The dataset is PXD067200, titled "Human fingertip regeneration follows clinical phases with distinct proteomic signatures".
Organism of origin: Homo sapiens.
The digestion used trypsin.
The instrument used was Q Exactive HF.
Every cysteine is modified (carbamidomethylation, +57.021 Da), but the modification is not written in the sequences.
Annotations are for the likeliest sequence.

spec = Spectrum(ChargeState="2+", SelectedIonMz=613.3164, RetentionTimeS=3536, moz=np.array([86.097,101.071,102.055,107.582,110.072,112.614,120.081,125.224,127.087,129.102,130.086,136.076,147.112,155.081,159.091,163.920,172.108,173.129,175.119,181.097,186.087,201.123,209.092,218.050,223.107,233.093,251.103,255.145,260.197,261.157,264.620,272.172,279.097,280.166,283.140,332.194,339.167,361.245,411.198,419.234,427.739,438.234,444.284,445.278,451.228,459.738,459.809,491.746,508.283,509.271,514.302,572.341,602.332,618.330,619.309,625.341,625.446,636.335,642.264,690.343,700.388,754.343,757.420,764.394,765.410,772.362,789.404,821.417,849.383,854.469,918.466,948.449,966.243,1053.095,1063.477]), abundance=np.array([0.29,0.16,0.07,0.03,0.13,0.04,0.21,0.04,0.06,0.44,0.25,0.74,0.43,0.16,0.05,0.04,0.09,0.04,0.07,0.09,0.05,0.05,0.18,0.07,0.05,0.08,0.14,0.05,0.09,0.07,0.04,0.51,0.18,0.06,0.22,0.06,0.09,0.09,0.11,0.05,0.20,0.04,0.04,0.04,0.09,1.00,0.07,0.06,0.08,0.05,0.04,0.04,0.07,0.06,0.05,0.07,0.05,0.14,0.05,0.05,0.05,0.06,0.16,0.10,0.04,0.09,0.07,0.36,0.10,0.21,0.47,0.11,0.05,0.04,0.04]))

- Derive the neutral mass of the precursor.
  Neutral mass = 2 × (m/z − 1.00728) = 1224.618 Da.

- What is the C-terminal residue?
  Lysine, written K.

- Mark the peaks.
  86.097 imm L/I | 101.071 imm Q | 129.102 y1-H2O+ | 130.086 y1-NH3+ | 147.112 y1+ | 181.097 a2+ | 209.092 b2+ | 260.197 y2+ | 280.166 a3+ | 283.140 PGQ internal | 361.245 y3+ | 411.198 PGQQ internal | 427.739 y8-CH4SO++ | 444.284 y4-CH4SO+ | 451.228 y8-NH3++ | 459.738 y8++ | 508.283 y4+ | 509.271 y9++ | 572.341 y5-CH4SO+ | 618.330 y5-H2O+ | 619.309 y5-NH3+ | 636.335 y5+ | 757.420 y7-CH4SO+ | 764.394 y6+ | 821.417 y7+ | 854.469 y8-CH4SO+ | 918.466 y8+

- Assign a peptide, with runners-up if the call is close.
  [Gln->pyro-Glu]-QPVPGQQM[Oxidation]TLK
Confidence: 99%
Alternatives: none in contention

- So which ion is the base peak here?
  Ion: y8++. m/z: 459.738. Corresponds to the last 8 residues (PGQQMTLK), charge 2+.

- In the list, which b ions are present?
  b2.

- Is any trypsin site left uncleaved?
  None were missed.